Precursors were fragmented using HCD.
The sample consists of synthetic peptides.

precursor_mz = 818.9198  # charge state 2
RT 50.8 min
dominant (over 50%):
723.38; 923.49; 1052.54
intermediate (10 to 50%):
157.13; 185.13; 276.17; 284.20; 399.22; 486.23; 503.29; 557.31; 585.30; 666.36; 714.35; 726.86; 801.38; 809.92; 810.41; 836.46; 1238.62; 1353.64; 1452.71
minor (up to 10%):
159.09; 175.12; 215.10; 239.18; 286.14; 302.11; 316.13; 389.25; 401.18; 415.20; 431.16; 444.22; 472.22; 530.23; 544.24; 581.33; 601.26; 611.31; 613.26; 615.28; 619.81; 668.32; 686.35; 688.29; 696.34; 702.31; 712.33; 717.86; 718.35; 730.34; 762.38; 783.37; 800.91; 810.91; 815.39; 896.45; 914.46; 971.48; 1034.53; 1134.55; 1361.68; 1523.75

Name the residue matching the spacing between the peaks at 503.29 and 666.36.
Between the peaks lies a gap of 163.07, matching tyrosine (Y), for which the residue mass is 163.06.

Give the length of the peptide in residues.
14 amino acid residues.

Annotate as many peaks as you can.
ion	m/z
a2	157.13
immonium W	159.09
y1	175.12
b2	185.13
VD internal	215.10
y2	276.17
b3	284.20
AVD internal	286.14
DW internal	302.11
WE internal	316.13
y3	389.25
b4	399.22
VDW internal	401.18
DWE internal	431.16
AVDW internal	472.22
y4	503.29
VDWE internal	530.23
a5	557.31
b5	585.30
y10++	619.81
y5	666.36
y11-H2O++	668.32
a6	686.35
b6-H2O	696.34
b6	714.35
y12-H2O++	717.86
y12-H2O++ M+1	718.35
y6	723.38
y12++	726.86
y13++	762.38
b7-H2O	783.37
b7	801.38
p-H2O++	809.92
p-NH3++	810.41
y7	836.46
b8-H2O	896.45
b8	914.46
y8	923.49
b9	971.48
y9-H2O	1034.53
y9	1052.54
b10	1134.55
y10	1238.62
y11	1353.64
b12	1361.68
y12	1452.71
y13	1523.75

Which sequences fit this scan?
{"IAVDWESLGYNITR": "99%"}